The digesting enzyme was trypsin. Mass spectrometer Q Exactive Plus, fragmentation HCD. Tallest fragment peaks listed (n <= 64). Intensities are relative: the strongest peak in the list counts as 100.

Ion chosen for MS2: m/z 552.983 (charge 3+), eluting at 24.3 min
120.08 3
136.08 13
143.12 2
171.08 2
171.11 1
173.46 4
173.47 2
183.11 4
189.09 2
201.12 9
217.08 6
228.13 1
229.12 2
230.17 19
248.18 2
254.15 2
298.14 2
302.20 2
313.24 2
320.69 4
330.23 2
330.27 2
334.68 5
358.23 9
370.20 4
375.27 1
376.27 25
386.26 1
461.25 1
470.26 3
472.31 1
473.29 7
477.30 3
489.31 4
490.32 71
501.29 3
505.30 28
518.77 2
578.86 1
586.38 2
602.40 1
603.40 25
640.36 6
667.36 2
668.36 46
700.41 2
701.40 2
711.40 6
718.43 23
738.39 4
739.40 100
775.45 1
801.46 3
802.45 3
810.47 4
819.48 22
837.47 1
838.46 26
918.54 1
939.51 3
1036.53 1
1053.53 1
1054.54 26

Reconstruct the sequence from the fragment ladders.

Precursor m/z 552.983, charge 3+, neutral mass 1655.927 Da.

From the C-terminus, the y series, with water plus one proton (19.018) as its origin:
y1 376.27: +357.25 = K(+229.16)
y2 490.32: +114.05 = N
y3 603.40: +113.08 = L/I
y4 718.43: +115.03 = D
y5 819.48: +101.05 = T
y6 918.54: +99.06 = V
From the last y ion up to MH+: 738.39 = residues not identified by this step

The b-ion series, read from the N-terminus, with a start of 1.007 (one proton):
b1 358.23: +357.22 = Q with the terminal +229.16
b2 505.30: +147.07 = F
b3 668.36: +163.06 = Y
b4 739.40: +71.04 = A
b5 838.46: +99.06 = V
b6 939.51: +101.05 = T
b7 1054.54: +115.03 = D
MH+ less water exceeds the last b ion by 584.38, corresponding to residues not identified by this step

Spectrum assigned to (tmt)-QFYAVTDLNK(tmt) (calc. 1655.929 Da). The masses do not tell L from I, so that choice is not read from the ladders.

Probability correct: 0.99
Peak labels: 376.27 y1 +K(tmt), 490.32 y2 +N, 603.40 y3 +L, 302.20 y3(2+), 718.43 y4 +D, 819.48 y5 +T, 918.54 y6 +V, 358.23 b1 +(tmt)-Q, 505.30 b2 +F, 668.36 b3 +Y, 739.40 b4 +A, 838.46 b5 +V, 939.51 b6 +T, 1054.54 b7 +D, 472.31 y2-18, 473.29 y2-17, 586.38 y3-17, 700.41 y4-18, 701.40 y4-17, 801.46 y5-18, 802.45 y5-17, 1036.53 b7-18, 330.23 a1, 477.30 a2, 640.36 a3, 711.40 a4, 810.47 a5, 143.12 int AV-28, 171.11 int AV, 183.11 int VT-18, 189.09 int TD-28, 201.12 int VT, 217.08 int TD, 228.13 int LN, 229.12 int DL, 120.08 immonium F, 136.08 immonium Y, 230.17 whole tag